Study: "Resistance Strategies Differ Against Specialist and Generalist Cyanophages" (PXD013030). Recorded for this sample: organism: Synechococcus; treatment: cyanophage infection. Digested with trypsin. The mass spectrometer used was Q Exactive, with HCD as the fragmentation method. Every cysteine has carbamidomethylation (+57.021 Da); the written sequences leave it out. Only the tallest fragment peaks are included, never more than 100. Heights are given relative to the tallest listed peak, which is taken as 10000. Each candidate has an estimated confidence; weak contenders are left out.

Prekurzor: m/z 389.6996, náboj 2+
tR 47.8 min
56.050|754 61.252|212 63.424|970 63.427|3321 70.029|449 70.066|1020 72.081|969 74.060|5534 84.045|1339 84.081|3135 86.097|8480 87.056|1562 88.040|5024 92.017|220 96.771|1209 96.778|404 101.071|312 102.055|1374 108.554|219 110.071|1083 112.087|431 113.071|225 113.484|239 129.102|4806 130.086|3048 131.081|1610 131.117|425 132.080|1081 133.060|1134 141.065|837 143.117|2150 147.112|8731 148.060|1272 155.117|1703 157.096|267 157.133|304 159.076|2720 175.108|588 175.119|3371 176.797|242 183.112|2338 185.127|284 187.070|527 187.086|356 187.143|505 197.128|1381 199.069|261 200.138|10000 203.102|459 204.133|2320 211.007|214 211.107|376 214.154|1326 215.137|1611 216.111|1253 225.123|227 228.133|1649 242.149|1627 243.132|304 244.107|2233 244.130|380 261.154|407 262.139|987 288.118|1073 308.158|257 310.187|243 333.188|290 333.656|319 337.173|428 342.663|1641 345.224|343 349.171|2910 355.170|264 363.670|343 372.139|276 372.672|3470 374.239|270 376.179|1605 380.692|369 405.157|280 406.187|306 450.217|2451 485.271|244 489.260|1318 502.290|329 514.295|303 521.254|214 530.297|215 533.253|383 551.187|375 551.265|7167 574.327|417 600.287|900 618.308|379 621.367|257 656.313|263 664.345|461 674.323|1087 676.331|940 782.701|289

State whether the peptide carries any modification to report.
No, none.

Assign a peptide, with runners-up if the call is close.
NLTTSDK
Confidence in the match: 99%

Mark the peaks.
200.14 [a2], 147.11 [y1], 86.10 [Imm-L/I], 551.27 [y5], 74.06 [Imm-T], 88.04 [Imm-D], 129.10 [y1-18], 84.08 [Imm-K-17], 130.09 [y1-17], 349.17 [y3], 450.22 [y4], 228.13 [b2], 87.06 [a1], 262.14 [y2], 664.35 [y6], 533.25 [y5-18], 244.13 [y2-18], 211.11 [b2-17], 380.69 [parent-18^2+], 405.16 [TTSD internal]